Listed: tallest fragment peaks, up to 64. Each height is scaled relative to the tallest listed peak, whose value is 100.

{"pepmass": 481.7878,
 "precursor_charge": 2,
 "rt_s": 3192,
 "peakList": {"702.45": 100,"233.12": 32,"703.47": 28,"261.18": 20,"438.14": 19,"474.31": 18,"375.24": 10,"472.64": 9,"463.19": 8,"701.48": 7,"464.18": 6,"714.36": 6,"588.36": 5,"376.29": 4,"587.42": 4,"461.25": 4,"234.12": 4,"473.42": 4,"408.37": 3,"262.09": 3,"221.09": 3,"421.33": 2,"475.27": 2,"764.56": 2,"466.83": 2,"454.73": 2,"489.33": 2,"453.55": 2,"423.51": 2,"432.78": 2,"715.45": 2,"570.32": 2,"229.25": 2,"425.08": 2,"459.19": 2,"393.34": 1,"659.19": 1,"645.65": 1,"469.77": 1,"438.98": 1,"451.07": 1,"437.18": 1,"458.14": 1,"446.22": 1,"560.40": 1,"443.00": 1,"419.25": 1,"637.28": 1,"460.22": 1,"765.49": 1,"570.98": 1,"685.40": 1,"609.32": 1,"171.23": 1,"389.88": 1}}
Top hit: FIN[Deamidated]LVTVR (99%)
Mods: deamidation on N3
Matched intensity: 68%
Backbone bonds with an ion: 5 of 7
Neutral mass: 961.561 Da
Order not fixed by the main ion series: T6-R8
Ions assigned:
| m/z | ion |
|---|---|
| 375.24 | y3+ +TVR |
| 474.31 | y4+ +V |
| 587.42 | y5+ +L |
| 702.45 | y6+ +N[Deamidated] |
| 408.37 | y7++ +I |
| 261.18 | b2+ +FI |
| 588.36 | b5+ +N[Deamidated]LV |
| 233.12 | a2+ |
| 461.25 | a4+ |
| 472.64 | precursor-H2O++ |
| 475.27 | y4+ isotope |
| 703.47 | y6+ isotope |

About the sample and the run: The sample was taken from Granulicella sp. The study tests how manganese, the trace element that best enhanced growth, changes the cytosolic proteome of two Acidobacteria strains (Granulicella sp. 5B5 and WH15) isolated from decaying wood. Cultures grown in PSYL5 medium with MnCl2 or without trace elements were harvested at day 4 in triplicate, and protein lanes were cut into gel slices for LC-MS/MS. Recorded for this sample: strain: WH15; genome: CP042596; material: cells (cytosolic protein extract); time: day 4 of growth; medium: PSYL5 medium. Enzyme used for proteolysis: trypsin. Recorded with CID fragmentation (instrument: LTQ Orbitrap Velos). MS2 resolution: low (0.5 m/z tolerance).